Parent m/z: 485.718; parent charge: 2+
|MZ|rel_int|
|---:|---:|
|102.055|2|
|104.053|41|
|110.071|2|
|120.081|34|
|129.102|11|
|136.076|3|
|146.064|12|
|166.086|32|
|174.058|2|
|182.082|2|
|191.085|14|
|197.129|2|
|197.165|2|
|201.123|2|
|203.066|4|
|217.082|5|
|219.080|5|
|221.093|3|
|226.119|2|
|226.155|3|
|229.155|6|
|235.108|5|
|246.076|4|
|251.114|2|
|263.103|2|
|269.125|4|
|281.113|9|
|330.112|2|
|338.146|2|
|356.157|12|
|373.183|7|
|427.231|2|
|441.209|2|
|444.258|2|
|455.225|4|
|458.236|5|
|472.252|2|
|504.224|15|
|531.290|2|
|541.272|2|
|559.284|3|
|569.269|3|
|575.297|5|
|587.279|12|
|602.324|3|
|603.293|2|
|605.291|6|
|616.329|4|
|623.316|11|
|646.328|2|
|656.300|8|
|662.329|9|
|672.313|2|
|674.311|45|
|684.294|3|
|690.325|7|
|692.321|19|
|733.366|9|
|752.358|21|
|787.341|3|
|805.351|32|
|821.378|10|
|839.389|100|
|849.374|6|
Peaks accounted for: 102.055 imm(E), 104.053 imm(M), 120.081 imm(F), 166.086 y1, 191.085 a2, 203.066 int SD, 217.082 int SE, 219.080 b2, 263.103 y2-H2O, 281.113 y2, 330.112 b3-H2O, 373.183 int SER, 458.236 int RVSD, 472.252 int SERV, 504.224 b4, 575.297 a5, 603.293 b5, 623.316 y5, 662.329 a6, 672.313 b6-H2O, 690.325 b6, 752.358 y6, 787.341 b7-H2O, 805.351 b7, 821.378 y7-H2O, 839.389 y7
Assignment: MSERVSDF
Certainty: near certain, 99%
Intensity explained: 64%
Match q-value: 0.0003

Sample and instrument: The origin of the sample is Caenorhabditis elegans. The sample: strain: syp-4::ha(ie29); gfp::cosa-1(meIs8); genotype: HA-tagged SYP-4, GFP-tagged COSA-1; material: meiotic nuclei from germline; time: young adult (48 hours after L1); medium: peptone-enriched nematode growth medium with E. coli OP50; treatment: bait: anti-HA antibody (SYP-4::HA); extract: anti-HA immunoprecipitation, in-gel digestion. Proteins were subjected to digestion with chymotrypsin.